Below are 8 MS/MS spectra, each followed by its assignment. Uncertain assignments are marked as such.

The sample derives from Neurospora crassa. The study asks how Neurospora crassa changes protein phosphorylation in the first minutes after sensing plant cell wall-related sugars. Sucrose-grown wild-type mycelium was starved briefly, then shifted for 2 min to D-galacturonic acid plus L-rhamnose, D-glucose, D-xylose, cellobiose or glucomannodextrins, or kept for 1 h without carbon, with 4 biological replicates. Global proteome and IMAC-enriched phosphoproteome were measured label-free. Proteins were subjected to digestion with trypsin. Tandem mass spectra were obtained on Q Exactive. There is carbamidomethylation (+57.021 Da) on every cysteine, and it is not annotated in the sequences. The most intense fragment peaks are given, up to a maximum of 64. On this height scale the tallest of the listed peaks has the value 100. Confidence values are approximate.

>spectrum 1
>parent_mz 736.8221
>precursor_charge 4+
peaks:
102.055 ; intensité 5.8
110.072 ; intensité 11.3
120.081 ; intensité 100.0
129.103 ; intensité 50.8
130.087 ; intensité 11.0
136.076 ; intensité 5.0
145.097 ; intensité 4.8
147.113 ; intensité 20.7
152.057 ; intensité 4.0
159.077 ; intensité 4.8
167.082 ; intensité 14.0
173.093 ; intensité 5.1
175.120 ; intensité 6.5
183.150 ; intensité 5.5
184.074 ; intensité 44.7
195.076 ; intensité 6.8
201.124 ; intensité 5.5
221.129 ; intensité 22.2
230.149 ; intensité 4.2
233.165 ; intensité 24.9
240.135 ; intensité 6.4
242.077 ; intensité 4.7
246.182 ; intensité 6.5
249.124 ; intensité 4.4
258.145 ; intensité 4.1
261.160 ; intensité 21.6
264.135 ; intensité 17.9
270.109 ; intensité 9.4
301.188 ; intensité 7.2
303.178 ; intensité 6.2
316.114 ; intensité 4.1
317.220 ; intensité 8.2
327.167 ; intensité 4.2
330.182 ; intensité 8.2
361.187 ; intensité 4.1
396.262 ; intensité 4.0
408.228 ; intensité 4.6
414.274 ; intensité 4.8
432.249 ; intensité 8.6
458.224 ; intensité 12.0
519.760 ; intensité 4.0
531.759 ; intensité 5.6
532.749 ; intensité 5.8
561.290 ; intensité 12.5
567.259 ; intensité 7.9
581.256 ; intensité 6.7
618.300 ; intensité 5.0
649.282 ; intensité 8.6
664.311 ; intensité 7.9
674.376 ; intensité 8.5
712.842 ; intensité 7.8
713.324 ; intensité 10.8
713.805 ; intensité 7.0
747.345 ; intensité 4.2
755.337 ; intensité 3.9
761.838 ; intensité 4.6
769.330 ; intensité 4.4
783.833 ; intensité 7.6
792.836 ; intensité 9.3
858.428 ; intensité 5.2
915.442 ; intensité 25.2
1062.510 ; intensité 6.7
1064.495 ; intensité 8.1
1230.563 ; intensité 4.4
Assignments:
* 147.113 = y(1) +K
* 246.182 = y(2) +V
* 317.220 = y(3) +A
* 432.249 = y(4) +D
* 561.290 = y(5) +E
* 674.376 = y(6) +I
* 173.093 = b(2) +AT
* 301.188 = b(3) +K
* 414.274 = b(4) +L
* 649.282 = b(11)^2
* 713.805 = b(12)^2 +E
* 792.836 = b(14)^2 +TG
* 129.103 = y(1)-18
* 130.087 = y(1)-17
* 858.428 = y(8)-98
* 915.442 = y(9)-98
* 458.224 = y(9)-98^2
* 1062.510 = y(10)-98
* 531.759 = y(10)-98^2
* 396.262 = b(4)-18
* 783.833 = b(14)-18^2
* 145.097 = a(2)
* 159.077 = TG internal
* 201.124 = VT internal
* 221.129 = TF-28 internal
* 230.149 = TK internal
* 240.135 = TGV-18 internal
* 249.124 = TF internal
* 258.145 = TGV internal
* 316.114 = EDA internal
* 102.055 = immonium E
* 110.072 = immonium H
* 120.081 = immonium F
Ranked matches:
* ATKLEEDHEEDETGVTFGS(+79.97)DIEDAVK | confident, 99%
Monoisotopic mass: 2943.2547 Da
Protein's organism: Neurospora crassa

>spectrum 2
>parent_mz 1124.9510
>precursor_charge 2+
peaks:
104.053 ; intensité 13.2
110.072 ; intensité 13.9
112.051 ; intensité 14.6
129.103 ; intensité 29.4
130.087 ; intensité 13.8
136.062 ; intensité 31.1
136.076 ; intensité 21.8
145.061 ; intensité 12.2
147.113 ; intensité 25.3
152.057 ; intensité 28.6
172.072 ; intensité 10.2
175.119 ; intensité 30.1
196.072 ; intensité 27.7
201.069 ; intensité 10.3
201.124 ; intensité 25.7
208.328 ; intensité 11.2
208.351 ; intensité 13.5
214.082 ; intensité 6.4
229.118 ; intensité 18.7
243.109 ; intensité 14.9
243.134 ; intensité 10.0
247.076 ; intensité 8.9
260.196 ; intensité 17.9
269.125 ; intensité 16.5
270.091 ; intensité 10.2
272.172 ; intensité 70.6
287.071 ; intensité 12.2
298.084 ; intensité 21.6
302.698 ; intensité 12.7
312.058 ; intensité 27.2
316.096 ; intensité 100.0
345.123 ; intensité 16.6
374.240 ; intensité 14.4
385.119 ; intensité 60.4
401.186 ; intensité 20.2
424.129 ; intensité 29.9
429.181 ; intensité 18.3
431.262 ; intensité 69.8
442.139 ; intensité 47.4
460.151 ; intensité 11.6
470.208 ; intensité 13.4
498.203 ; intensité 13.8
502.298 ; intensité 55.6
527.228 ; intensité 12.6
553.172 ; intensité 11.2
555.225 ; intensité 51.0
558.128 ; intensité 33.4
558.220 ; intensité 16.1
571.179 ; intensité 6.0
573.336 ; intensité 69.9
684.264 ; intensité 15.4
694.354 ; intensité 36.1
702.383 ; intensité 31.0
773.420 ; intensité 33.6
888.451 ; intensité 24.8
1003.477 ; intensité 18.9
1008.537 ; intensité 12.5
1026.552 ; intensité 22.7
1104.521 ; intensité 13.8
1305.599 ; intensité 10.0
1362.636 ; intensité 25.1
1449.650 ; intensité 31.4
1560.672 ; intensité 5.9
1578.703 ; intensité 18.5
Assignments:
* 147.113 = y(1) +K
* 260.196 = y(2) +L
* 374.240 = y(3) +N
* 431.262 = y(4) +G
* 502.298 = y(5) +A
* 573.336 = y(6) +A
* 702.383 = y(7) +E
* 773.420 = y(8) +A
* 888.451 = y(9) +D
* 1003.477 = y(10) +D
* 1104.521 = y(11) +T
* 1305.599 = y(13) +SN
* 1362.636 = y(14) +G
* 1449.650 = y(15) +S
* 1578.703 = y(16) +E
* 145.061 = b(2) +GS
* 312.058 = b(3) +S(+79.97)
* 558.128 = b(5) +MD
* 129.103 = y(1)-18
* 130.087 = y(1)-17
* 1560.672 = y(16)-18
* 214.082 = b(3)-98
* 345.123 = b(4)-98
* 460.151 = b(5)-98
* 243.109 = AGN internal
* 104.053 = immonium M
Ranked matches:
* GSS(+79.97)MDIESGSNTDDAEAAGNLK | likely, 80%
* GS(+79.97)SMDIESGSNTDDAEAAGNLK | unlikely, 20%
Protein's organism: Neurospora crassa

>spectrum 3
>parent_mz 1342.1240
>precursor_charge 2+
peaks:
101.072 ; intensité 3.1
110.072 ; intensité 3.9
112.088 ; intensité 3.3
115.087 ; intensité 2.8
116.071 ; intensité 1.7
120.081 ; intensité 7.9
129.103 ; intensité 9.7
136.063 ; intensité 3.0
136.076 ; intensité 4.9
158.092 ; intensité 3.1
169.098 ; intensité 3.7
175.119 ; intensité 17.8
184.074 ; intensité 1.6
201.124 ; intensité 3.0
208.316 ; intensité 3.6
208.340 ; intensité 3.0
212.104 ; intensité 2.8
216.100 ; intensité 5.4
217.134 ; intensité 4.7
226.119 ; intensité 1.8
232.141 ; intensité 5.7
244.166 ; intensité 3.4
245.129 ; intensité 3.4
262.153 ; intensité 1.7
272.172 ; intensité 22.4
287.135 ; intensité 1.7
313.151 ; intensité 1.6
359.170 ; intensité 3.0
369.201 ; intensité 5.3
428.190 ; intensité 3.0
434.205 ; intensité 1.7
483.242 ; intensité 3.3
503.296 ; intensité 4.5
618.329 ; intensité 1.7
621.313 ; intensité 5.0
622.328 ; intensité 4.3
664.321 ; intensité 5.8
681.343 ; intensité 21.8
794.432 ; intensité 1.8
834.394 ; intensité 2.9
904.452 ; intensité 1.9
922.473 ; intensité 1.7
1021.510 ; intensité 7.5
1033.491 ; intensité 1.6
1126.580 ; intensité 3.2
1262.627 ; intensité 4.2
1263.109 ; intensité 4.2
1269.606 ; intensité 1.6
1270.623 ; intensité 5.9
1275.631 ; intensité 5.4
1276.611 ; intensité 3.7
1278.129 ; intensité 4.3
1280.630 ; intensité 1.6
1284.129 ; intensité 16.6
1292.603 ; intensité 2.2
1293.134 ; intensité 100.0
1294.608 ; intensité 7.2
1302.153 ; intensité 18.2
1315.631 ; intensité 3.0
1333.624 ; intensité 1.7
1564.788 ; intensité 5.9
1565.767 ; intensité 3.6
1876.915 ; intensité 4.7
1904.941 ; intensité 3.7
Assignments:
* 175.119 = y(1) +R
* 232.141 = y(2) +G
* 369.201 = y(3) +H
* 483.242 = y(4) +N
* 681.343 = y(6) +PT
* 794.432 = y(7) +I
* 922.473 = y(9) +GA
* 1126.580 = y(11) +GF
* 1270.623 = y(13) +SG
* 287.135 = b(3) +TAN
* 434.205 = b(4) +F
* 1021.510 = b(10)
* 158.092 = y(1)-17
* 664.321 = y(6)-17
* 904.452 = y(18)-98^2
* 1315.631 = b(13)-98
* 1904.941 = b(20)-98
* 1293.134 = precursor-98^2
* 1333.624 = precursor-17^2
* 201.124 = LS internal
* 216.100 = TN internal
* 226.119 = PQ internal
* 313.151 = PTN internal
* 101.072 = immonium Q
* 110.072 = immonium H
* 112.088 = immonium R-17
* 120.081 = immonium F
Ranked matches:
* TANFLSGSSRPQS(+79.97)SGGFGAIPTNHGR | probable, 95%
Monoisotopic mass: 2682.2300 Da
Protein's organism: Neurospora crassa

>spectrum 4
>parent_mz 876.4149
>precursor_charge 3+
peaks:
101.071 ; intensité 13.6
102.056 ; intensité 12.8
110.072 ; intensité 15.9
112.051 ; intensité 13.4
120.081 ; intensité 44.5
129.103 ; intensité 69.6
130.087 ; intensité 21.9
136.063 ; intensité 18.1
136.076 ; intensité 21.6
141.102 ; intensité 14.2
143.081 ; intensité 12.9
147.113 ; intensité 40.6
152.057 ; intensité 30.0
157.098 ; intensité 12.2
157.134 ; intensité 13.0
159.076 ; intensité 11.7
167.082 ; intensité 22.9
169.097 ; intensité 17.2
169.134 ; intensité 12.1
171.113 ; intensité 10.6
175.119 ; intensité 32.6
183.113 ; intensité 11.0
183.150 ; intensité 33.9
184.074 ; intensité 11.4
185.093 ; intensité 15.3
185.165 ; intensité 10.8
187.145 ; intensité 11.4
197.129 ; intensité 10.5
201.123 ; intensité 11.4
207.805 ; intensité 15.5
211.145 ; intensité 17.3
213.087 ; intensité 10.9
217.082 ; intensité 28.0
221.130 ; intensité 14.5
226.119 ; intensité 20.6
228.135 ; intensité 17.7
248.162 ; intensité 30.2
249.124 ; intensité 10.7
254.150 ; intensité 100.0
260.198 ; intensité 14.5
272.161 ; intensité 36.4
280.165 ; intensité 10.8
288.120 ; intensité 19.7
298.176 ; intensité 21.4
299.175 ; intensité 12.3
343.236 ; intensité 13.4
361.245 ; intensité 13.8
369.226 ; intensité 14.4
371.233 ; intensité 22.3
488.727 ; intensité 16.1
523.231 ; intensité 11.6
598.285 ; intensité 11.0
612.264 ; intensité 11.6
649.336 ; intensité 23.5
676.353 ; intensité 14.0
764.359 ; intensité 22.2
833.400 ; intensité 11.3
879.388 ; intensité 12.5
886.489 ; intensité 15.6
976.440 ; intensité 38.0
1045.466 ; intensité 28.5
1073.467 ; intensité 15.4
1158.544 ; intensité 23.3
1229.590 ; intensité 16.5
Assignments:
* 147.113 = y(1) +K
* 248.162 = y(2) +T
* 361.245 = y(3) +L
* 649.336 = y(5) +CQ
* 764.359 = y(6) +D
* 879.388 = y(7) +D
* 976.440 = y(8) +P
* 488.727 = y(8)^2
* 159.076 = b(2) +GT
* 272.161 = b(3) +I
* 371.233 = b(4) +V
* 129.103 = y(1)-18
* 130.087 = y(1)-17
* 343.236 = y(3)-18
* 1045.466 = y(9)-98
* 523.231 = y(9)-98^2
* 1158.544 = y(10)-98
* 1229.590 = y(11)-98
* 254.150 = b(3)-18
* 101.071 = immonium Q
Ranked matches:
* GTIVQGLNDTSTLAIS(+79.97)PDDCQLTK | confident, 99%
Monoisotopic mass: 2626.2197 Da
Protein's organism: Neurospora crassa

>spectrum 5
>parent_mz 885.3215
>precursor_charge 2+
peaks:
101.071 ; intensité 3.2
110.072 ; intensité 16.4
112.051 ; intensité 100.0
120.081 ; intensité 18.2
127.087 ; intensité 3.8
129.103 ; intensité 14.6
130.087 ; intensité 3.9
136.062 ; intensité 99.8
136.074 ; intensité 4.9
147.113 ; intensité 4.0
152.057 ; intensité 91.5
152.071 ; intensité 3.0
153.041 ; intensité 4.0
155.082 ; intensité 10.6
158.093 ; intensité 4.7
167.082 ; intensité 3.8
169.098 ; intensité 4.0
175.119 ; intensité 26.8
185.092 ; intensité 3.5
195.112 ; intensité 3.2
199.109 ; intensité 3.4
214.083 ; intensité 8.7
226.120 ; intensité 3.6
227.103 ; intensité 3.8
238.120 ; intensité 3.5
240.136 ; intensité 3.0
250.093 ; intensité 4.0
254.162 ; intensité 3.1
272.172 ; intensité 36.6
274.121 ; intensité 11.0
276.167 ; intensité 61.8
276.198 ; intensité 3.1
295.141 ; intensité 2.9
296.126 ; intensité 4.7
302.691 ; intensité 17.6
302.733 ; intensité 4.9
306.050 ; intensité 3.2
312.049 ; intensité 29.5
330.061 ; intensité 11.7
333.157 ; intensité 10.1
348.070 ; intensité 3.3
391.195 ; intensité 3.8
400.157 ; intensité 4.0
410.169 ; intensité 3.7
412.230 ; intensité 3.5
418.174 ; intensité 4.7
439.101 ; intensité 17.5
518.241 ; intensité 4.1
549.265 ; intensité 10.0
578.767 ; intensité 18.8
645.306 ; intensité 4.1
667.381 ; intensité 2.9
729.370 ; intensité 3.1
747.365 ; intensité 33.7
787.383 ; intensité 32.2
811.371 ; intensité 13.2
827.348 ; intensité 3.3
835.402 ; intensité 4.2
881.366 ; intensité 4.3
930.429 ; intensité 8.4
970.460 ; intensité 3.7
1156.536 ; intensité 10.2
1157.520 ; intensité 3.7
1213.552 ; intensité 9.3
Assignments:
* 175.119 = y(1) +R
* 276.167 = y(2) +T
* 391.195 = y(3) +D
* 549.265 = y(5) +SA
* 747.365 = y(7) +PT
* 158.093 = y(1)-17
* 930.429 = y(9)-98
* 1156.536 = y(11)-98
* 578.767 = y(11)-98^2
* 1213.552 = y(12)-98
* 214.083 = b(3)-98
* 418.174 = b(5)-98
* 120.081 = immonium F
Ranked matches:
* SGS(+79.97)FGPES(+79.97)NPTSADTR | likely, 65%
* S(+79.97)GSFGPES(+79.97)NPTSADTR | unlikely, 30%
Protein's organism: Neurospora crassa

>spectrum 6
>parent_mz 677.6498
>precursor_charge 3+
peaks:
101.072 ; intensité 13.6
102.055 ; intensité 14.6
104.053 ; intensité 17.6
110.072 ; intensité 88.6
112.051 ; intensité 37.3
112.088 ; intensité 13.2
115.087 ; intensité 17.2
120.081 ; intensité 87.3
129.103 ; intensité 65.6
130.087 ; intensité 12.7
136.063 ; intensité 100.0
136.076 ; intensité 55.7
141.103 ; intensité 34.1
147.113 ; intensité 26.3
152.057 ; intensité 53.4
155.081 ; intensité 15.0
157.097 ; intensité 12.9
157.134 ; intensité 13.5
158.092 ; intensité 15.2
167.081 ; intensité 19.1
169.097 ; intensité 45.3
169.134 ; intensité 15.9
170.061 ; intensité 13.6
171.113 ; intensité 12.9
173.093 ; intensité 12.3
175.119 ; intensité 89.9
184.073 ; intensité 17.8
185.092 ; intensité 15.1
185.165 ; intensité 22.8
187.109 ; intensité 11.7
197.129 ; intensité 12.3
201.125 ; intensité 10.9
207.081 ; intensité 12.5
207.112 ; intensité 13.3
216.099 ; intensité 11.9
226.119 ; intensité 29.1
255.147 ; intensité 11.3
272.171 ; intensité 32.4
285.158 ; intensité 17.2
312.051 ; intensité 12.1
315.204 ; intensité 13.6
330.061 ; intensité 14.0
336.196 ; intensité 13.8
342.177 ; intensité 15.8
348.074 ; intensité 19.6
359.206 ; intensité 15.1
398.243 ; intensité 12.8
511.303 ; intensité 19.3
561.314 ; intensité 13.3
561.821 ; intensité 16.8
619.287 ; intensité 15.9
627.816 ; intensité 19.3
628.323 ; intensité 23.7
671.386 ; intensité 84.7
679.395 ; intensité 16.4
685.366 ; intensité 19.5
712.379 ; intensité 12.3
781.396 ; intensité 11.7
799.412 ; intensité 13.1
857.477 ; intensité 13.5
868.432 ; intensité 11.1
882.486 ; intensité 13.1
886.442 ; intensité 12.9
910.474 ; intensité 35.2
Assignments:
* 175.119 = y(1) +R
* 359.206 = y(3) +PS
* 173.093 = b(2) +TA
* 685.366 = b(7)
* 910.474 = b(9) +PQ
* 158.092 = y(1)-17
* 342.177 = y(3)-17
* 712.379 = y(8)-98
* 799.412 = y(9)-98
* 886.442 = y(10)-98
* 155.081 = b(2)-18
* 882.486 = a(9)
* 285.158 = AGGV internal
* 101.072 = immonium Q
* 110.072 = immonium H
* 112.088 = immonium R-17
Ranked matches:
* TASRPTAPQHSSS(+79.97)AGGVPSR | likely, 80%
* TASRPTAPQHSS(+79.97)SAGGVPSR | unlikely, 5%
* other | unlikely, 15%
Protein's organism: Neurospora crassa

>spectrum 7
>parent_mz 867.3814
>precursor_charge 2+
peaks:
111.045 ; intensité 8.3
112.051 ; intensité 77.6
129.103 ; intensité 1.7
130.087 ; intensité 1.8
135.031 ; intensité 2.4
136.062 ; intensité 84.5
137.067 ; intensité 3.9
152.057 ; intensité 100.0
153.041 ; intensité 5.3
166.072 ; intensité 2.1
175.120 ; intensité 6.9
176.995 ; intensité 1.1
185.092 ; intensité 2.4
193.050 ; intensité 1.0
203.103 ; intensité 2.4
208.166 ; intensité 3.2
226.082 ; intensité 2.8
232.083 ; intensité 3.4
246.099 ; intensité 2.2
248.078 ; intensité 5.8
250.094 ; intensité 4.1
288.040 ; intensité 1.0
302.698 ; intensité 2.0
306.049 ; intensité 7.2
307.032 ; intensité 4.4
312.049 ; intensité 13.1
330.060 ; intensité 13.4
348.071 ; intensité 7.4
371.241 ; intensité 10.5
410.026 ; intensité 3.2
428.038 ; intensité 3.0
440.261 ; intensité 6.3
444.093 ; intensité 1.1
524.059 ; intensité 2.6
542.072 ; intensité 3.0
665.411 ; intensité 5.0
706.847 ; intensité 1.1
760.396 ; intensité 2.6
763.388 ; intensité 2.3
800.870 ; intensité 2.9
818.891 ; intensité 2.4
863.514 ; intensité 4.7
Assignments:
* 175.120 = y(1) +R
* 371.241 = y(3) +PV
* 763.388 = y(6) +PKS(+79.97)
* 203.103 = b(2) +TT
* 440.261 = y(4)-98
* 665.411 = y(6)-98
* 863.514 = y(8)-98
* 185.092 = b(2)-18
Ranked matches:
* TTT(+79.97)SNTSPTPKS(+79.97)PVR | unlikely, 20%
* TTTSNTS(+79.97)PTPKS(+79.97)PVR | unlikely, 20%
* TTTS(+79.97)NTSPTPKS(+79.97)PVR | unlikely, 15%
* T(+79.97)TTSNTSPTPKS(+79.97)PVR | unlikely, 15%
* other | unlikely, 30%

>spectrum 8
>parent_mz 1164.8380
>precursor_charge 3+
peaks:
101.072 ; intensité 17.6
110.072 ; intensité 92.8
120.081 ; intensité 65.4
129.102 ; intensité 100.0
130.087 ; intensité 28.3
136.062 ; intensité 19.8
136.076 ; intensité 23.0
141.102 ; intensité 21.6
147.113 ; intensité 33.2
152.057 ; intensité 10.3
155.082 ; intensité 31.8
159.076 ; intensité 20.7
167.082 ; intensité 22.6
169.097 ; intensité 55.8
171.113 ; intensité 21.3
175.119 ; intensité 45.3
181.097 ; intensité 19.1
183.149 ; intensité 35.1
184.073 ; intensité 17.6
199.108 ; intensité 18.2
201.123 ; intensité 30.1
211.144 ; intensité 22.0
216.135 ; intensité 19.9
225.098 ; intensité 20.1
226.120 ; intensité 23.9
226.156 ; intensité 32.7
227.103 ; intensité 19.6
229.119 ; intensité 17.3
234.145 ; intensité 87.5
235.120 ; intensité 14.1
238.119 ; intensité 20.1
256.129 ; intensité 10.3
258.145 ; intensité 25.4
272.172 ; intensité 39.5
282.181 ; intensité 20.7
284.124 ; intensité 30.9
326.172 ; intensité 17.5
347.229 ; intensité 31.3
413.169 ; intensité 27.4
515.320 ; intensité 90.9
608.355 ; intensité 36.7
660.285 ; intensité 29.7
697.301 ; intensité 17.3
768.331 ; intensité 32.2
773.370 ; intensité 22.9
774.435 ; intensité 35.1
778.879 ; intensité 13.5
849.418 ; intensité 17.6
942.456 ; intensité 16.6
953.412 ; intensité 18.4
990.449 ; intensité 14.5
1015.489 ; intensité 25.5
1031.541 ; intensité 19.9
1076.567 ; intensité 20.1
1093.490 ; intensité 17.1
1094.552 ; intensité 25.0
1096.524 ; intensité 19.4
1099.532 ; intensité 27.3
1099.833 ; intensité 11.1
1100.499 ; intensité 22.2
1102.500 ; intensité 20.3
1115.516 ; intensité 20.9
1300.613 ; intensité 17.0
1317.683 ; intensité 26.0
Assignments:
* 147.113 = y(1) +K
* 234.145 = y(2) +S
* 347.229 = y(3) +L
* 515.320 = y(5) +PA
* 697.301 = b(7)
* 768.331 = b(8) +A
* 953.412 = b(10) +NA
* 990.449 = b(20)^2
* 129.102 = y(1)-18
* 130.087 = y(1)-17
* 216.135 = y(2)-18
* 201.123 = y(4)-17^2
* 238.119 = PSA-18 internal
* 256.129 = PSA internal
* 282.181 = PAL internal
* 110.072 = immonium H
* 120.081 = immonium F
Ranked matches:
* GNDSVSHANAFSLLADAGDHPGS(+79.97)PPSASAS(+79.97)PALSK | unlikely, 30%
* GNDSVSHANAFSLLADAGDHPGSPPSAS(+79.97)AS(+79.97)PALSK | unlikely, 25%
* GNDSVSHANAFSLLADAGDHPGSPPS(+79.97)ASAS(+79.97)PALSK | unlikely, 20%
* GNDSVSHANAFSLLADAGDHPGS(+79.97)PPSAS(+79.97)ASPALSK | unlikely, 10%
* other | unlikely, 15%